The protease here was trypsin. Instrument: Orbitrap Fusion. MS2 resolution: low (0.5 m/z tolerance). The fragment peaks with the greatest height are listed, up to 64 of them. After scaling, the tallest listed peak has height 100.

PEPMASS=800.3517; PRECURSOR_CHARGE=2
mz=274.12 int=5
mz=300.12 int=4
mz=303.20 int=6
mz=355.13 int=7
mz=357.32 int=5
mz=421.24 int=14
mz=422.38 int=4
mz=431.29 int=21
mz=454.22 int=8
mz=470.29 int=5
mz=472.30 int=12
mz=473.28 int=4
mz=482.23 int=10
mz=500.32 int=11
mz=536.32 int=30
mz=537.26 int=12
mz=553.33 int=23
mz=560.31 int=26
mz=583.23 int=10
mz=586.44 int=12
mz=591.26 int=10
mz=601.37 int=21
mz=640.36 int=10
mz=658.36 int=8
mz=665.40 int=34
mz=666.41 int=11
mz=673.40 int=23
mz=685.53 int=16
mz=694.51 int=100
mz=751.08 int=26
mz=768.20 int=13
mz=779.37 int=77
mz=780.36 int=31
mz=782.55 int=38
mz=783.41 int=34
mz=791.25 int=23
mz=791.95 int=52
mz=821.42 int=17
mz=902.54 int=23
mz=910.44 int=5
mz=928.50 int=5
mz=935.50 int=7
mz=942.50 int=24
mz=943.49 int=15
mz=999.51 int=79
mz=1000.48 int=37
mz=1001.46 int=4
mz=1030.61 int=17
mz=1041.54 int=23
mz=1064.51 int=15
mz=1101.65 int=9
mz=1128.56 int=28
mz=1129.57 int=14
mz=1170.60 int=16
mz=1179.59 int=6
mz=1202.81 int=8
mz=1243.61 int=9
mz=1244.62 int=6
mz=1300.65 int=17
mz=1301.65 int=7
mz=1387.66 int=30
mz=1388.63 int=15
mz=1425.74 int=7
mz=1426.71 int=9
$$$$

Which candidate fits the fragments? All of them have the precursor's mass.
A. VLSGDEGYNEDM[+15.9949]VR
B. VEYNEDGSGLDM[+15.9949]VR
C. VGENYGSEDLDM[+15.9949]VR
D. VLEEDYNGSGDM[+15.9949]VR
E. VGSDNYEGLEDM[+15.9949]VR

A, which is VLSGDEGYNEDM[+15.9949]VR. Ion matches (b and y): 24 for A, 7 for B, 7 for C, 11 for D and 11 for E.

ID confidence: high, 99%
Peak annotations:
ion	m/z
b4+	357.32
y3+	421.24
y3+ isotope	422.38
b5-H2O+	454.22
b5+	472.30
b5+ isotope	473.28
y8++	500.32
y4+	536.32
y4+ isotope	537.26
b6+	601.37
b7-H2O+	640.36
b7+	658.36
y5+	665.40
y5+ isotope	666.41
y12-H2O++	685.53
y12++	694.51
y13++	751.08
y6+	779.37
y6+ isotope	780.36
precursor-H2O++	791.25
b8+	821.42
b9+	935.50
y7+	942.50
y7+ isotope	943.49
y8+	999.51
y8+ isotope	1000.48
b10+	1064.51
y9+	1128.56
y9+ isotope	1129.57
b11+	1179.59
y10+	1243.61
y10+ isotope	1244.62
y11+	1300.65
y11+ isotope	1301.65
y12+	1387.66
y12+ isotope	1388.63
b13+	1425.74